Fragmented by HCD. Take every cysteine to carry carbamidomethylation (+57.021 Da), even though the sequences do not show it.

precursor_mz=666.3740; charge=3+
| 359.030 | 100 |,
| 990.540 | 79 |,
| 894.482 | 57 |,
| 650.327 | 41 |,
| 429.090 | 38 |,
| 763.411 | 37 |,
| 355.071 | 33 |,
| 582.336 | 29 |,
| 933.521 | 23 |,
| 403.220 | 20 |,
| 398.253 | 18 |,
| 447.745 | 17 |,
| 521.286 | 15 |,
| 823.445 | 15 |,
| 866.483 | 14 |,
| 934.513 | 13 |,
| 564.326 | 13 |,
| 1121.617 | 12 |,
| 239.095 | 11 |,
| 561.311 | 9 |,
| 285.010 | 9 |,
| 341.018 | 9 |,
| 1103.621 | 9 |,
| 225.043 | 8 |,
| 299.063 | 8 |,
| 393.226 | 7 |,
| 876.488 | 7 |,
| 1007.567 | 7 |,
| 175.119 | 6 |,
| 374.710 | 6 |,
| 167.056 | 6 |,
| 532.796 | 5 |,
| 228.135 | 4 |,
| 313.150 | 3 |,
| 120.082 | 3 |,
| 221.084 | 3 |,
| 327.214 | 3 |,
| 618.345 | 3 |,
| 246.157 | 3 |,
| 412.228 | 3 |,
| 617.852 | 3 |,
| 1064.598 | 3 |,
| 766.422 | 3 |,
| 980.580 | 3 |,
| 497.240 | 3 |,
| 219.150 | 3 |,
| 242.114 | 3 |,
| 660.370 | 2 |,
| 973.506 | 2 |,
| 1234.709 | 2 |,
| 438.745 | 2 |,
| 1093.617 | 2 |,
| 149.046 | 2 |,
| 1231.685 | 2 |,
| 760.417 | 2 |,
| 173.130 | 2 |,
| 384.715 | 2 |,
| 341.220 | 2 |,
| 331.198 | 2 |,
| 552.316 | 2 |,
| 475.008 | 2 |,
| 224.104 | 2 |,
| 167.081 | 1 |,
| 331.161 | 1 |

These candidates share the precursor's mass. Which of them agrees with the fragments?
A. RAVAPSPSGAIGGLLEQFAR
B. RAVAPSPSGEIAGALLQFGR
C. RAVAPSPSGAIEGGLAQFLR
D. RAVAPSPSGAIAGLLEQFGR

A (RAVAPSPSGAIGGLLEQFAR). Count the b and y ions that match: 27 for A, 8 for B, 14 for C and 14 for D.

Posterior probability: 99%
Annotated peaks:
| m/z | ion |
|---|---|
| 990.540 | y9 |
| 894.482 | b10 |
| 650.327 | y5 |
| 763.411 | y6 |
| 582.336 | b6 |
| 933.521 | y8 |
| 403.220 | b9-H2O 2+ |
| 398.253 | b4 |
| 447.745 | b10 2+ |
| 521.286 | y4 |
| 823.445 | b9 |
| 866.483 | a10 |
| 564.326 | b6-H2O |
| 1121.617 | b13 |
| 561.311 | b13 2+ |
| 1103.621 | y10 |
| 393.226 | y3 |
| 876.488 | y7 |
| 1007.567 | b11 |
| 175.119 | y1 |
| 374.710 | b8-H2O 2+ |
| 532.796 | b12 2+ |
| 228.135 | internal IGG |
| 313.150 | internal PSGA |
| 120.082 | immonium F |
| 327.214 | b3 |
| 246.157 | y2 |
| 412.228 | b9 2+ |
| 617.852 | b14 2+ |
| 1064.598 | b12 |
| 766.422 | b8 |
| 497.240 | internal PSPSGA |
| 242.114 | internal PSG |
| 660.370 | p-H2O 3+ |
| 973.506 | y9-NH3 |
| 1234.709 | b14 |
| 1093.617 | a13 |
| 1231.685 | y12 |
| 341.220 | internal IGGL |
| 331.198 | b7-H2O 2+ |
| 552.316 | y10 2+ |
| 224.104 | internal PSG-H2O |